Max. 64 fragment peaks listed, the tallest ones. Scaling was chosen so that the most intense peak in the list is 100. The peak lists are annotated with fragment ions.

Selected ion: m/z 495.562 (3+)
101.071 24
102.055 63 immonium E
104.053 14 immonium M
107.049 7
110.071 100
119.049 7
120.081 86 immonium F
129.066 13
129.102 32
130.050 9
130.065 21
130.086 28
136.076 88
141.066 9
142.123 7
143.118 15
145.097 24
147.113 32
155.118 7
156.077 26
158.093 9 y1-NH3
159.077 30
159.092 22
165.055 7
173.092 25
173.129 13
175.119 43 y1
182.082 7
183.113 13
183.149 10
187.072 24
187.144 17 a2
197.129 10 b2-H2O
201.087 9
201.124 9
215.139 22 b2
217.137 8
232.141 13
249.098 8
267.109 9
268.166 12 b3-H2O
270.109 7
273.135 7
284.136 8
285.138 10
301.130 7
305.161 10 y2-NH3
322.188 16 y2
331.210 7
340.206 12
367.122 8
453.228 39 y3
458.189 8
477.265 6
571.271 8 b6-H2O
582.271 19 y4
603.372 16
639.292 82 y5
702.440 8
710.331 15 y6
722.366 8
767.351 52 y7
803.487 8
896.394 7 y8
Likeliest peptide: ITASDTEGAGEMFR (near certain, 99%)
Mods: none | Monoisotopic mass: 1483.6613 Da | Share of listed intensity explained: 40% | Cleavages seen: 9 of 13 | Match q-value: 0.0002 | Peptide ends: one end was not made by the enzyme | Residues whose order the peaks leave open: I1-T2, A3-T6

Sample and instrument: The protease here was trypsin. Fragmentation type: HCD.